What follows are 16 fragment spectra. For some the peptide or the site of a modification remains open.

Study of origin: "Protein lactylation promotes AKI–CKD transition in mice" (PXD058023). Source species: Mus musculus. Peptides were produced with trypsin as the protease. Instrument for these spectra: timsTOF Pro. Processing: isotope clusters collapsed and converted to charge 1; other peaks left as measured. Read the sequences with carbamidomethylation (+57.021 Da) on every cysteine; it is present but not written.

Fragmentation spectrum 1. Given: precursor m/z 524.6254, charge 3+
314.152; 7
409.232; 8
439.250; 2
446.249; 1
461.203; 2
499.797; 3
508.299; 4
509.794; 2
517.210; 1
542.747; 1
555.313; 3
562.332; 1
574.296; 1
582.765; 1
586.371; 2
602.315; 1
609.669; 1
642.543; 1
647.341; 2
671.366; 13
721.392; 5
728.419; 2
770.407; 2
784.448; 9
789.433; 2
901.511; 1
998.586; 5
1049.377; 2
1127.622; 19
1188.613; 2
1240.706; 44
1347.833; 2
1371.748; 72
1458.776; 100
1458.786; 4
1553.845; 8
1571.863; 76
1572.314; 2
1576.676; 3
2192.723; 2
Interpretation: ISMLEK[hydroxyisobutyryl]IYVHPR
Confidence: good
Peak assignments: [(409.23, "y3"), (508.30, "y4"), (671.37, "y5"), (784.45, "y6"), (998.59, "y7"), (499.80, "y7²⁺"), (1127.62, "y8"), (1240.71, "y9"), (1371.75, "y10"), (1458.78, "y11"), (574.30, "b5"), (901.51, "b7"), (555.31, "y8-H2O²⁺"), (721.39, "y11-NH3²⁺"), (314.15, "b3-H2O"), (770.41, "b6-H2O"), (1571.86, "precursor")]

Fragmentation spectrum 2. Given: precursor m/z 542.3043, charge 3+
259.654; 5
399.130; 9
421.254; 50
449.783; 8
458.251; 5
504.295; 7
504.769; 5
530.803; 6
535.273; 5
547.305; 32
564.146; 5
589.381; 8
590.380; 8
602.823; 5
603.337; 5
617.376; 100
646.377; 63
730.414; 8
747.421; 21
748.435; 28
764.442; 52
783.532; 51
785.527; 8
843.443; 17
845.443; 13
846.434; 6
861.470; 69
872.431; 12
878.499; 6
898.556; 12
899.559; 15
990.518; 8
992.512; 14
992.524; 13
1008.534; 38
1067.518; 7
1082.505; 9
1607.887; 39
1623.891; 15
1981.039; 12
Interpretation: HLGLPVFNTVK[Lactyl]EAK
Confidence: fair
Peak assignments: [(547.31, "y4"), (646.38, "y5"), (747.42, "y6"), (861.47, "y7"), (1008.53, "y8"), (504.77, "y8²⁺"), (602.82, "y10²⁺"), (421.25, "b4"), (259.65, "b5²⁺"), (617.38, "b6"), (764.44, "b7"), (843.44, "y7-H2O"), (990.52, "y8-H2O"), (530.80, "b10-H2O²⁺"), (589.38, "a6")]

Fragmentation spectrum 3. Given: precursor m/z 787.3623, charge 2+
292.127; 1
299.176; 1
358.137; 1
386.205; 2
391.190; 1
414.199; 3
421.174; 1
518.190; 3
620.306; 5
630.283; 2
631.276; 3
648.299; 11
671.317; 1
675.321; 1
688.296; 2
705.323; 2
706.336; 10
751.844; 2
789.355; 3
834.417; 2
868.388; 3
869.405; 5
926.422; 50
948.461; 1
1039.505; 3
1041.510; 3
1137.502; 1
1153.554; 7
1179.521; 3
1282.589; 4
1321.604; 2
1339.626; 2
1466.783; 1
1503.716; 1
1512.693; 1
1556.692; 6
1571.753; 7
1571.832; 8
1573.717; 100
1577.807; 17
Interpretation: AYGENIGYSEK[Lactyl]DR
Confidence: good
Peak assignments: [(706.34, "y5"), (869.41, "y6"), (926.42, "y7"), (1039.51, "y8"), (1153.55, "y9"), (1282.59, "y10"), (1339.63, "y11"), (751.84, "y12²⁺"), (292.13, "b3"), (421.17, "b4"), (648.30, "b6"), (705.32, "b7"), (868.39, "b8"), (1321.60, "y11-H2O"), (518.19, "b5-NH3"), (630.28, "b6-H2O"), (631.28, "b6-NH3"), (688.30, "b7-NH3"), (620.31, "a6"), (1573.72, "precursor"), (414.20, "int. GENI")]

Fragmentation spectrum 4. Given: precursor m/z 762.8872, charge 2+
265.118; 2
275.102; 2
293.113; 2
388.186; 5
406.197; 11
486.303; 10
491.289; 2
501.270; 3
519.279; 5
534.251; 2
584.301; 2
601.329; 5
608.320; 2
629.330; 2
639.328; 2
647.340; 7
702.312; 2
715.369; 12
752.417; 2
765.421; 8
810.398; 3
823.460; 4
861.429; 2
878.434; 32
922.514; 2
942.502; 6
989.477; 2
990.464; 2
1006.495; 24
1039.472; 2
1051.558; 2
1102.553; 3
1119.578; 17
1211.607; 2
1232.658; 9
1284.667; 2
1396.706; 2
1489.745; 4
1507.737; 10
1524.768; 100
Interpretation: EYLLQYNDPK[hydroxyisobutyryl]R
Confidence: good
Peak assignments: [(486.30, "y3"), (601.33, "y4"), (715.37, "y5"), (878.43, "y6"), (1006.50, "y7"), (1119.58, "y8"), (1232.66, "y9"), (293.11, "b2"), (406.20, "b3"), (519.28, "b4"), (647.34, "b5"), (810.40, "b6"), (1039.47, "b8"), (584.30, "y4-NH3"), (1102.55, "y8-NH3"), (608.32, "y9-NH3²⁺"), (275.10, "b2-H2O"), (388.19, "b3-H2O"), (501.27, "b4-H2O"), (629.33, "b5-H2O"), (265.12, "a2"), (491.29, "a4"), (1524.77, "precursor")]

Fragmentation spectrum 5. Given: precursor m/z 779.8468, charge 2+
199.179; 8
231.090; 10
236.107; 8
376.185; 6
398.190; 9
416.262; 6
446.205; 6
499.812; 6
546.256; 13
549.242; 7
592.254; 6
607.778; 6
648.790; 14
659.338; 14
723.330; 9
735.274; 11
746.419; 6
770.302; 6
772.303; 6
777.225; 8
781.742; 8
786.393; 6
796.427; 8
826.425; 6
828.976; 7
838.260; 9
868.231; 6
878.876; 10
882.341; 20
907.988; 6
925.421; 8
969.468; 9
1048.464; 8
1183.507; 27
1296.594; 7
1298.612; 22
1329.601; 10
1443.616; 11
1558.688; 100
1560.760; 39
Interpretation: DFLSK[hydroxyisobutyryl]FYM[Oxidation]GHDP
Confidence: tentative
Peak assignments: [(735.27, "y6"), (882.34, "y7"), (1183.51, "y9"), (592.25, "y9²⁺"), (1296.59, "y10"), (648.79, "y10²⁺"), (376.19, "b3"), (1443.62, "b11"), (659.34, "b5-H2O"), (969.47, "b7-H2O"), (1558.69, "precursor")]

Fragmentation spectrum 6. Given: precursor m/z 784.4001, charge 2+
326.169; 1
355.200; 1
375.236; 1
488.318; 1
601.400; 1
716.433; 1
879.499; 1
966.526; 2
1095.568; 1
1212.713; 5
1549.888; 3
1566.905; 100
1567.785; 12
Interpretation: EK[hydroxyisobutyryl]EESYDLILSR
Confidence: tentative
Peak assignments: [(375.24, "y3"), (488.32, "y4"), (601.40, "y5"), (716.43, "y6"), (879.50, "y7"), (966.53, "y8"), (1095.57, "y9"), (326.17, "b2-H2O"), (1567.79, "precursor")]

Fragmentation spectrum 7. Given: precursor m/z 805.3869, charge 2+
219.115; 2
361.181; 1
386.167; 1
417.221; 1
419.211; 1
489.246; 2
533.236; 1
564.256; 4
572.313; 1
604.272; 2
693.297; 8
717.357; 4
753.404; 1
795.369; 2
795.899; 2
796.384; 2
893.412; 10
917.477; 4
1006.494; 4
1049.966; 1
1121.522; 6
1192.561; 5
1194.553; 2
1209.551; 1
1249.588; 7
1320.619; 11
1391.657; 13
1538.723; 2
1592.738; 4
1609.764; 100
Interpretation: AFAAGADIK[Lactyl]EM[Oxidation]QNR
Confidence: good
Peak assignments: [(417.22, "y3"), (564.26, "y4"), (693.30, "y5"), (893.41, "y6"), (1006.49, "y7"), (1121.52, "y8"), (1192.56, "y9"), (1249.59, "y10"), (1320.62, "y11"), (1391.66, "y12"), (1538.72, "y13"), (219.12, "b2"), (489.25, "b6"), (604.27, "b7"), (717.36, "b8"), (917.48, "b9"), (796.38, "precursor-H2O²⁺"), (1609.76, "precursor")]

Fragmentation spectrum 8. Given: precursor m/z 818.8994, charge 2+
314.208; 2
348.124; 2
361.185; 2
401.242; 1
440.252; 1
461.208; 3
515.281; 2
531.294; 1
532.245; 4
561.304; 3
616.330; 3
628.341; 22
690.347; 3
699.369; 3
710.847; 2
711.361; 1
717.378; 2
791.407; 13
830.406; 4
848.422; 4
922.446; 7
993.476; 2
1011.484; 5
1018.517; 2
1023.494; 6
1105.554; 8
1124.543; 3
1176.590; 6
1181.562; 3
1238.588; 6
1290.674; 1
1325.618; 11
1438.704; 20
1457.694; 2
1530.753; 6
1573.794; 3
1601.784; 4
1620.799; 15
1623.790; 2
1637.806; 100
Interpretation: M[Oxidation]AELASNK[hydroxyisobutyryl]EWLDK
Confidence: tentative
Peak assignments: [(561.30, "y4"), (690.35, "y5"), (1018.52, "y7"), (1105.55, "y8"), (1176.59, "y9"), (348.12, "b3"), (461.21, "b4"), (532.25, "b5")]

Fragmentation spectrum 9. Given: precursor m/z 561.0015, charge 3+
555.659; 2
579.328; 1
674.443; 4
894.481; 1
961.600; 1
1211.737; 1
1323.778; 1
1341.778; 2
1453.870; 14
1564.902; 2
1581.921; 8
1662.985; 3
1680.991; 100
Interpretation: VQIEHISSLIK[hydroxyisobutyryl]LSK
Confidence: speculative
Peak assignments: [(674.44, "y5"), (961.60, "y8"), (1211.74, "y10"), (1453.87, "y12"), (1581.92, "y13"), (894.48, "b8"), (1323.78, "y11-NH3"), (1564.90, "y13-NH3"), (1680.99, "precursor")]

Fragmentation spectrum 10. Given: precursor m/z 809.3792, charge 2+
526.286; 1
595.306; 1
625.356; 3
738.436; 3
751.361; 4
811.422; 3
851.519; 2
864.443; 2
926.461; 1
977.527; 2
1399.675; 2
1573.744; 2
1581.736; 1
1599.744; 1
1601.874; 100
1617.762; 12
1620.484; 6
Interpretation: SMSTDGLMK[Lactyl]FVDSK
Confidence: speculative
Could also be: SMSTDGLMKFVDSK[Lactyl] - speculative
Peak assignments for the first candidate: [(595.31, "y5"), (926.46, "y7"), (1399.68, "y12")]

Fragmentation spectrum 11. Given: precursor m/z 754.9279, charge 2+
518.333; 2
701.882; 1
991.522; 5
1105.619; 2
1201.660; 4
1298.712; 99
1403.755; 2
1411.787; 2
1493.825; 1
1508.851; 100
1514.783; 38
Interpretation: PLPPLPEYGGK[hydroxyisobutyryl]VR
Confidence: tentative
Peak assignments: [(991.52, "y8"), (1201.66, "y10"), (1298.71, "y11"), (1411.79, "y12"), (518.33, "b5"), (1508.85, "precursor")]

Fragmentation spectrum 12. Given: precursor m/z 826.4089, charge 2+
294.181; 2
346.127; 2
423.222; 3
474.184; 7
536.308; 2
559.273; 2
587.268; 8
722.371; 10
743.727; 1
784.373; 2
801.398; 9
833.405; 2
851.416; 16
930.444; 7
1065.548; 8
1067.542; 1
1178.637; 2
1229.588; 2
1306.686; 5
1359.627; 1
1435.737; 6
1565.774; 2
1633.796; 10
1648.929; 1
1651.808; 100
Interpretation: SEEQLK[hydroxyisobutyryl]EEGIEFK
Confidence: good
Peak assignments: [(294.18, "y2"), (423.22, "y3"), (536.31, "y4"), (722.37, "y6"), (851.42, "y7"), (1065.55, "y8"), (1178.64, "y9"), (1306.69, "y10"), (1435.74, "y11"), (346.13, "b3"), (474.18, "b4"), (587.27, "b5"), (801.40, "b6"), (930.44, "b7"), (1229.59, "b10"), (833.41, "y7-H2O"), (784.37, "b6-NH3"), (559.27, "a5"), (1651.81, "precursor")]

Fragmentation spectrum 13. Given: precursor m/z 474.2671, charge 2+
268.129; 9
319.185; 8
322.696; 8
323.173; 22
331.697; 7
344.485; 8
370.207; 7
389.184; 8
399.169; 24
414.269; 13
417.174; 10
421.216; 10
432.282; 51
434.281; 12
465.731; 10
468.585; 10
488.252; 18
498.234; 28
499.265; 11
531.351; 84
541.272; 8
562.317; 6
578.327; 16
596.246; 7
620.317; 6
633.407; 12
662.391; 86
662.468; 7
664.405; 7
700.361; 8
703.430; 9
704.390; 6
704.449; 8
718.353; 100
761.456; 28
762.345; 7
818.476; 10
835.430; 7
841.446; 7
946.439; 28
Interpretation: EGVMVAK[hydroxyisobutyryl]K
Confidence: tentative
Could also be: EGVMVAKK[hydroxyisobutyryl] - speculative
Peak assignments for the first candidate: [(432.28, "y3"), (531.35, "y4"), (662.39, "y5"), (331.70, "y5²⁺"), (761.46, "y6"), (818.48, "y7"), (417.17, "b4"), (414.27, "y3-H2O"), (268.13, "b3-H2O"), (399.17, "b4-H2O"), (498.23, "b5-H2O"), (389.18, "a4")]

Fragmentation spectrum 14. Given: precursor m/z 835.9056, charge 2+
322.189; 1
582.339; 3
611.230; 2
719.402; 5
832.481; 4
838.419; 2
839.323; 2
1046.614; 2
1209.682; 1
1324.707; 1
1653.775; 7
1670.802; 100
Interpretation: CGEDYK[hydroxyisobutyryl]LHFIFR
Confidence: tentative
Peak assignments: [(322.19, "y2"), (582.34, "y4"), (719.40, "y5"), (832.48, "y6"), (1046.61, "y7"), (1209.68, "y8"), (1324.71, "y9"), (839.32, "b6"), (1670.80, "precursor")]

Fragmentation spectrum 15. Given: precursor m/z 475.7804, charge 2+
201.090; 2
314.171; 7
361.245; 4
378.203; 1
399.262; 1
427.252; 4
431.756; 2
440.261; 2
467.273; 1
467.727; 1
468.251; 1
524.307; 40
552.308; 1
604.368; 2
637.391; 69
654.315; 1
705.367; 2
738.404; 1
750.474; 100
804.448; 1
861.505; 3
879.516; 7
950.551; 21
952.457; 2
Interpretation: AELLYK[hydroxyisobutyryl]K
Confidence: good
Peak assignments: [(361.25, "y2"), (524.31, "y3"), (637.39, "y4"), (750.47, "y5"), (879.52, "y6"), (440.26, "y6²⁺"), (314.17, "b3"), (427.25, "b4"), (804.45, "b6"), (861.51, "y6-H2O"), (399.26, "a4"), (950.55, "precursor"), (378.20, "int. YK[hydroxyisobutyryl]"), (604.37, "int. LLYK[hydroxyisobutyryl]")]

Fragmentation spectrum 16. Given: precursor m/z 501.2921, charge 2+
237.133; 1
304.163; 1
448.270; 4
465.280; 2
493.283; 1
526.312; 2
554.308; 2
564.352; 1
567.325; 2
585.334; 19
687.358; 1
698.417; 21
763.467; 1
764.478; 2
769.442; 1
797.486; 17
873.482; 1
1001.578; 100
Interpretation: GFVLHK[hydroxyisobutyryl]SK
Confidence: fair
Could also be: GFVLHKSK[hydroxyisobutyryl] - speculative
Peak assignments for the first candidate: [(448.27, "y3"), (585.33, "y4"), (698.42, "y5"), (797.49, "y6"), (304.16, "b3"), (554.31, "b5"), (567.33, "y4-H2O"), (526.31, "a5"), (1001.58, "precursor"), (465.28, "int. LHK[hydroxyisobutyryl]"), (564.35, "int. VLHK[hydroxyisobutyryl]")]